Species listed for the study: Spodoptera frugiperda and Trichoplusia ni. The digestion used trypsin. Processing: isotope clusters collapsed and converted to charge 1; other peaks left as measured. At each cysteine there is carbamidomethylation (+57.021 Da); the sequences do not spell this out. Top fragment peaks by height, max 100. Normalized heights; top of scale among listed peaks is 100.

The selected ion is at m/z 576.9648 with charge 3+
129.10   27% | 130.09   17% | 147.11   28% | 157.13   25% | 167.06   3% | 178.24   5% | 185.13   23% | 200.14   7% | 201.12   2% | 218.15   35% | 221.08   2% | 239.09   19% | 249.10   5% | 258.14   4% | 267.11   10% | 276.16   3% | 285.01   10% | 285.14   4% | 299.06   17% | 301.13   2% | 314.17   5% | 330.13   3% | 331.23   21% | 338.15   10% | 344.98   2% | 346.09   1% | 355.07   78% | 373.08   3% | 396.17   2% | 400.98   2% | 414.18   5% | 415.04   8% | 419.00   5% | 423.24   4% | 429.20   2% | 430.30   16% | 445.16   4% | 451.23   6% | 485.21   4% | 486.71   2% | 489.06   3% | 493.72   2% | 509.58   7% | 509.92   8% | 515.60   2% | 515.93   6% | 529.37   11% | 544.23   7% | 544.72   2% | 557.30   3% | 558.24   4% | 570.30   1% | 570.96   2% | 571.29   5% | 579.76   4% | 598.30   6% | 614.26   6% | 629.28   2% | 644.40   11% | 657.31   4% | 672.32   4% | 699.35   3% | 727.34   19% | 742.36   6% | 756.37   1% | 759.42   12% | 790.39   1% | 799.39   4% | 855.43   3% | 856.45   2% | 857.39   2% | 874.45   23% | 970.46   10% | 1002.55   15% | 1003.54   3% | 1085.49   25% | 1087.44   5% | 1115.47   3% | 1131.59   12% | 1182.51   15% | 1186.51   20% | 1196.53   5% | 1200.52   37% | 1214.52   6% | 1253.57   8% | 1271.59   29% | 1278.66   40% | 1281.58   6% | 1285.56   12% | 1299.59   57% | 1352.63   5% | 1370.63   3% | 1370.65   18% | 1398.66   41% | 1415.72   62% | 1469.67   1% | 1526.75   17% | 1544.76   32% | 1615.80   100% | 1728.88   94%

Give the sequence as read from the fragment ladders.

A precursor at m/z 576.9648 with charge 3+ means a neutral mass of 1727.873 Da.

The y series goes from the C-terminus, and its starting value is water plus a proton (19.018):
y1 147.11: +128.09 = K
y2 218.15: +71.04 = A
y3 331.23: +113.08 = L/I
y4 430.30: +99.07 = V
y5 529.37: +99.07 = V
y6 644.40: +115.03 = D
y7 759.42: +115.02 = D
y8 874.45: +115.03 = D
y9 1002.55: +128.10 = K
y10 1131.59: +129.04 = E
y11 1278.66: +147.07 = F
y12 1415.72: +137.06 = H
y13 1544.76: +129.04 = E
y14 1615.80: +71.04 = A
From the last y ion to the whole peptide (MH+): 113.08 = L/I

Here is the b series, read from the N-terminus and starting from a proton (1.007):
b2 185.13: +184.12 = a mass that would fit A + L/I
b3 314.17: +129.04 = E
b4 451.23: +137.06 = H
b5 598.30: +147.07 = F
b6 727.34: +129.04 = E
b7 855.43: +128.09 = K
b8 970.46: +115.03 = D
b9 1085.49: +115.03 = D
b10 1200.52: +115.03 = D
b11 1299.59: +99.07 = V
b12 1398.66: +99.07 = V
The whole peptide (MH+ - H2O) lies 312.21 above the last b ion, matching perhaps R + R

The spectrum matches LAEHFEKDDDVVIAK, whose calculated mass is 1727.873 Da. Telling L from I takes more than these masses.

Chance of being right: 0.99
Annotation: 147.11 [y(1)], 218.15 [y(2)], 331.23 [y(3)], 430.30 [y(4)], 529.37 [y(5)], 644.40 [y(6)], 759.42 [y(7)], 874.45 [y(8)], 1002.55 [y(9)], 1131.59 [y(10)], 1278.66 [y(11)], 1415.72 [y(12)], 1544.76 [y(13)], 515.60 [y(13)+++], 1615.80 [y(14)], 185.13 [b(2)], 314.17 [b(3)], 451.23 [b(4)], 598.30 [b(5)], 727.34 [b(6)], 855.43 [b(7)], 970.46 [b(8)], 1085.49 [b(9)], 1200.52 [b(10)], 1299.59 [b(11)], 1398.66 [b(12)], 756.37 [b(13)++], 129.10 [y(1)-H2O], 130.09 [y(1)-NH3], 200.14 [y(2)-H2O], 201.12 [y(2)-NH3], 856.45 [y(8)-H2O], 557.30 [y(10)-H2O++], 699.35 [y(12)-H2O++], 1526.75 [y(13)-H2O], 799.39 [y(14)-H2O++], 1182.51 [b(10)-H2O], 1281.58 [b(11)-H2O], 157.13 [a(2)], 423.24 [a(4)], 570.30 [a(5)], 1271.59 [a(11)], 570.96 [parent-H2O+++], 571.29 [parent-NH3+++], 1728.88 [parent], 249.10 [internal-EH-H2O], 258.14 [internal-EK], 267.11 [internal-EH], 285.14 [internal-HF], 330.13 [internal-DDV], 338.15 [internal-AEH], 346.09 [internal-DDD], 396.17 [internal-EHF-H2O], 414.18 [internal-EHF], 429.20 [internal-DDVV], 445.16 [internal-DDDV], 485.21 [internal-AEHF]